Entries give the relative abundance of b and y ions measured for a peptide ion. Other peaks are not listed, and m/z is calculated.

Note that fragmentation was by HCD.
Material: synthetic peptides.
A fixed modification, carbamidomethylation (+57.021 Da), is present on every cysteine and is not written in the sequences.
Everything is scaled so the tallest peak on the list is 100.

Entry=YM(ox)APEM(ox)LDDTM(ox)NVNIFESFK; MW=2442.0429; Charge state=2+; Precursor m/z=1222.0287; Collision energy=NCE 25
294.181; 3 [y2]
311.106; 9 [b2]
381.213; 13 [y3]
382.143; 15 [b3]
510.256; 7 [y4]
657.324; 31 [y5]
755.274; 8 [b6]
770.408; 5 [y6]
868.358; 8 [b7]
884.451; 28 [y7]
1031.461; 100 [y17²⁺]
1066.979; 84 [y18²⁺]
1097.563; 12 [y9]
1098.412; 3 [b9]
1244.598; 8 [y10]
1345.646; 10 [y11]
1460.673; 13 [y12]
1559.606; 8 [b13]
1575.700; 14 [y13]
1688.784; 3 [y14]
1786.733; 5 [b15]

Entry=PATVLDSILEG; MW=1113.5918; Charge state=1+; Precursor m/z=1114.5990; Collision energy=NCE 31
169.097; 20 [b2]
270.145; 72 [b3]
318.166; 4 [y3]
369.213; 100 [b4]
482.297; 60 [b5]
597.324; 99 [b6]
684.356; 63 [b7]
746.393; 2 [y7]
797.440; 22 [b8]
910.524; 11 [b9]
1039.567; 6 [b10]

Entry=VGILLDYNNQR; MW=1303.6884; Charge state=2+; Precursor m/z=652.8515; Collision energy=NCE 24
157.097; 2 [b2]
175.119; 5 [y1]
270.181; 52 [b3]
303.178; 3 [y2]
383.265; 33 [b4]
417.220; 6 [y3]
461.723; 3 [y7²⁺]
496.349; 16 [b5]
518.265; 17 [y8²⁺]
531.263; 14 [y4]
574.807; 8 [y9²⁺]
603.317; 3 [y10²⁺]
611.376; 6 [b6]
694.327; 30 [y5]
774.440; 2 [b7]
809.354; 100 [y6]
922.438; 92 [y7]
1035.522; 47 [y8]
1148.606; 2 [y9]
1205.627; 5 [y10]

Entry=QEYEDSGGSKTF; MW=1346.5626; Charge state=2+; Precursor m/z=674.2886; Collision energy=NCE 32
166.086; 58 [y1]
258.108; 80 [b2]
267.134; 73 [y2]
342.172; 2 [y7²⁺]
395.229; 44 [y3]
421.172; 25 [b3]
482.261; 21 [y4]
539.282; 22 [y5]
541.225; 2 [b10²⁺]
545.738; 2 [y10²⁺]
550.214; 4 [b4]
591.749; 10 [b11²⁺]
596.304; 54 [y6]
683.336; 99 [y7]
798.363; 100 [y8]
866.316; 2 [b8]
927.405; 58 [y9]
953.348; 6 [b9]
1090.469; 82 [y10]
1219.511; 14 [y11]

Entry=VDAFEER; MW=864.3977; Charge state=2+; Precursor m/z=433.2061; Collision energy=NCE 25
175.119; 4 [y1]
215.103; 50 [b2]
286.140; 12 [b3]
290.640; 1 [y4²⁺]
304.162; 11 [y2]
326.158; 3 [y5²⁺]
433.208; 34 [b4]
580.273; 33 [y4]
651.310; 100 [y5]
766.337; 83 [y6]

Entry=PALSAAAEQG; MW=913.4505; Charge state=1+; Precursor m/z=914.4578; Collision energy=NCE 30
169.097; 82 [b2]
204.098; 22 [y2]
282.181; 77 [b3]
369.213; 64 [b4]
440.250; 74 [b5]
511.287; 100 [b6]
582.325; 67 [b7]
711.367; 68 [b8]
839.426; 39 [b9]

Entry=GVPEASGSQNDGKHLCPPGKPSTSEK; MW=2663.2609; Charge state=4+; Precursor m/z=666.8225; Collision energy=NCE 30
147.113; 6 [y1]
324.664; 5 [y6²⁺]
383.193; 2 [b4]
454.230; 1 [b5]
479.910; 9 [y13³⁺]
514.275; 35 [y10²⁺]
541.615; 13 [y15³⁺]
594.290; 7 [y11²⁺]
648.320; 21 [y6]
650.832; 6 [y12²⁺]
660.658; 3 [y18³⁺]
689.669; 6 [y19³⁺]
708.676; 19 [y20³⁺]
719.361; 14 [y13²⁺]
737.687; 43 [y21³⁺]
739.355; 1 [b15²⁺]
761.366; 100 [y22³⁺]
804.380; 38 [y23³⁺]
811.920; 6 [y15²⁺]
833.436; 2 [y8]
836.731; 54 [y24³⁺]
869.433; 2 [y16²⁺]
926.455; 5 [y17²⁺]
930.489; 6 [y9]
990.484; 1 [y18²⁺]
1027.542; 21 [y10]
1034.000; 3 [y19²⁺]
1106.027; 2 [y21²⁺]
1141.545; 3 [y22²⁺]
1187.573; 4 [y11]

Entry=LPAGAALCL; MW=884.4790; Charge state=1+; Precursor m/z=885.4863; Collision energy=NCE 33
211.144; 12 [b2]
282.181; 6 [b3]
292.133; 33 [y2]
339.203; 17 [b4]
405.217; 6 [y3]
410.240; 30 [b5]
476.254; 1 [y4]
481.277; 100 [b6]
594.361; 18 [b7]
604.312; 2 [y6]
754.392; 5 [b8]
772.402; 14 [y8]

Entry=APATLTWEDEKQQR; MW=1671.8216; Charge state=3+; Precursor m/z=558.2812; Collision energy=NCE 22
169.097; 33 [b2]
240.134; 13 [b3]
344.690; 13 [y5²⁺]
559.765; 13 [y8²⁺]
610.289; 33 [y9²⁺]
666.831; 27 [y10²⁺]
717.355; 47 [y11²⁺]
752.873; 100 [y12²⁺]
801.400; 20 [y13²⁺]

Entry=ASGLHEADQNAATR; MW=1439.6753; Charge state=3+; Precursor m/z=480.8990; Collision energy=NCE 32
159.076; 26 [b2]
175.119; 22 [y1]
209.624; 2 [y4²⁺]
216.098; 2 [b3]
276.167; 31 [y2]
347.204; 100 [y3]
391.177; 7 [b8²⁺]
418.241; 79 [y4]
455.207; 5 [b9²⁺]
466.241; 9 [b5]
512.228; 6 [b10²⁺]
532.284; 57 [y5]
547.747; 5 [b11²⁺]
556.758; 19 [y10²⁺]
595.283; 15 [b6]
613.300; 1 [y11²⁺]
633.789; 8 [b13²⁺]
641.810; 8 [y12²⁺]
660.342; 7 [y6]
666.321; 9 [b7]
685.326; 11 [y13²⁺]
775.369; 4 [y7]
781.348; 22 [b8]
846.406; 8 [y8]
909.406; 15 [b9]
975.449; 8 [y9]
1023.449; 3 [b10]